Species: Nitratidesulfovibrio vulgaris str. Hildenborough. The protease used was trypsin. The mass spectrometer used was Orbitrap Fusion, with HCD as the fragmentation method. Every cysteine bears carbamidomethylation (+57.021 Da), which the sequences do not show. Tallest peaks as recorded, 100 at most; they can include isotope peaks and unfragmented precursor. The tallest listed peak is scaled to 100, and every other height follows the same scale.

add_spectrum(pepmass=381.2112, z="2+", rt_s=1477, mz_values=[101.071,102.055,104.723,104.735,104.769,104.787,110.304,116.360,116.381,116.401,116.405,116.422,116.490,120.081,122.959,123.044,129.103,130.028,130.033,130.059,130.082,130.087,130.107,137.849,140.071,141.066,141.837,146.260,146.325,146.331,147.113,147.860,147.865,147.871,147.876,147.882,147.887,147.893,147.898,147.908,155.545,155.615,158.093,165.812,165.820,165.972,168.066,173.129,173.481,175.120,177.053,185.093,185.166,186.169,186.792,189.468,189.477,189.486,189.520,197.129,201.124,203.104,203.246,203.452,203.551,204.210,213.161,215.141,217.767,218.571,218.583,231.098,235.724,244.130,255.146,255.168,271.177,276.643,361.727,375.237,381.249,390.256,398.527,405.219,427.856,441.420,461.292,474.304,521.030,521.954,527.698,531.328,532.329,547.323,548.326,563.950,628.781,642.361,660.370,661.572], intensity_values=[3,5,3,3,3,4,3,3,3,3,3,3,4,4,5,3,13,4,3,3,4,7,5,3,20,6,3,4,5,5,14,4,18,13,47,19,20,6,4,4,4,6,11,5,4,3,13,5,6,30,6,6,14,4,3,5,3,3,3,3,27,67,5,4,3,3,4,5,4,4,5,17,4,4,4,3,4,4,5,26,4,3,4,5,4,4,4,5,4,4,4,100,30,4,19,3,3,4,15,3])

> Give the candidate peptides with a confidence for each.
TEGVSLR [very high, 98%]

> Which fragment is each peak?
immonium E = 102.055, y1-NH3 = 158.093, y1 = 175.120, a2 = 203.104, b2 = 231.098, int(GVS) = 244.130, y2-NH3 = 271.177, y3 = 375.237, y4 = 474.304, y5 = 531.328, y5 13C = 532.329, y6-H2O = 642.361, y6 = 660.370

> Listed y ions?
y1, y3, y4, y5 and y6.

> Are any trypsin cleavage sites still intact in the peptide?
No, none.